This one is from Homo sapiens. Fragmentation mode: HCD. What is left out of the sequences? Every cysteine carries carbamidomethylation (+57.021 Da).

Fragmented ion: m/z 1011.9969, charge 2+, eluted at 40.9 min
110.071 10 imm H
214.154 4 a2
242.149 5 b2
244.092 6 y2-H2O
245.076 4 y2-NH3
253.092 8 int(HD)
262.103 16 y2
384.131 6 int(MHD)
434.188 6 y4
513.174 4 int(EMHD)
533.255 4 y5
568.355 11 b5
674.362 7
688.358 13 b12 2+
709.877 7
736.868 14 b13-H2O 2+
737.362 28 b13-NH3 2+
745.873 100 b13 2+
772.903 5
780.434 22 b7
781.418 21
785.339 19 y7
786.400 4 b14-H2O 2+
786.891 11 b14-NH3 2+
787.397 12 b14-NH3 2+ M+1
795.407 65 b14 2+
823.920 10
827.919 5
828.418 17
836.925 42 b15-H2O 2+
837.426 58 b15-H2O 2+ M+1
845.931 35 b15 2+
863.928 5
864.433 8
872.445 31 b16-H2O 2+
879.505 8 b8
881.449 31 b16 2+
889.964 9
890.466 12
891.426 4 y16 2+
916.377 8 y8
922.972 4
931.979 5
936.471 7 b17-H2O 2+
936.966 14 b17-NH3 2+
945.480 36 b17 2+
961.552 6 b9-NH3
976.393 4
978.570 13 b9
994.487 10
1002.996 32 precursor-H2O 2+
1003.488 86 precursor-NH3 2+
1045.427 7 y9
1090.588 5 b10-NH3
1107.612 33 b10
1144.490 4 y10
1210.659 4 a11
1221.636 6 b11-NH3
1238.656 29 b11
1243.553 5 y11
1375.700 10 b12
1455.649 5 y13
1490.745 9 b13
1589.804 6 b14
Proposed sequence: QLVARPDVVEMHDVTAQD
Confidence in the match: very high
Mods: none
Elemental formula: C85H139N25O30S
Precursor error: -2.4 ppm
Bond coverage: 13 of 17
Measured neutral mass: 2021.979 Da